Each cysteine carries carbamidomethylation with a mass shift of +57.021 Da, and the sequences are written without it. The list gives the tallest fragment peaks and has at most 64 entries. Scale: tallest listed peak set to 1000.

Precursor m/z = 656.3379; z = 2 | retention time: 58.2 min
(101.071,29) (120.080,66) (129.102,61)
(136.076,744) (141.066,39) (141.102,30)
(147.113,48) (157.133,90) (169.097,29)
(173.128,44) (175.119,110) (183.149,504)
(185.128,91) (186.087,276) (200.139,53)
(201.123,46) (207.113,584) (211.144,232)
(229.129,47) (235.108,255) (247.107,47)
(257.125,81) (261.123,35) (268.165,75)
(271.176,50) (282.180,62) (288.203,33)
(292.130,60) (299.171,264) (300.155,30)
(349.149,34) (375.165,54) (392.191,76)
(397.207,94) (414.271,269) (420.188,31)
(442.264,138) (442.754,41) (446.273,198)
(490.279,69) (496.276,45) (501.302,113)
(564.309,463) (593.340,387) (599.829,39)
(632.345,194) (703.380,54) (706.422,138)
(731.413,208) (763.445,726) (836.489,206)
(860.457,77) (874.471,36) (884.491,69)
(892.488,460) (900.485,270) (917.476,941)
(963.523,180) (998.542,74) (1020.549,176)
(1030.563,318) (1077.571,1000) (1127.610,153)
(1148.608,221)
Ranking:
1. YAGGAEGLFGTLR, confident
Modifications: none
Calculated monoisotopic mass: 1310.6619 Da
Cleavages seen: 11 of 12
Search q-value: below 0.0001
Source protein: Amidase domain-containing protein (SMACR_00502, A0A8S9A442)
Residues: 445-457
Labelled peaks: y1 at 175.119, y2 at 288.203, y4 at 446.273, y5 at 593.340, y6 at 706.422, y7 at 763.445, y8 at 892.488, y9 at 963.523, y10 at 1020.549, y11 at 1077.571, y12 at 1148.608, b2 at 235.108, b3 at 292.130, b4 at 349.149, b5 at 420.188, y2-NH3 at 271.176, y8-H2O at 874.471, a2 at 207.113, a5 at 392.191, internal AGG at 186.087, internal AGGA at 257.125, internal EGL at 300.155, imm F at 120.080, imm Y at 136.076

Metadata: Sample origin: Sordaria macrospora. Sample details: strain: R19027 (wild type); genotype: wild type; genome: PRJNA391581; material: mycelium; time: 7 days; medium: BMM liquid medium; method: trypsin digestion, pH 8. Protein cleavage by trypsin.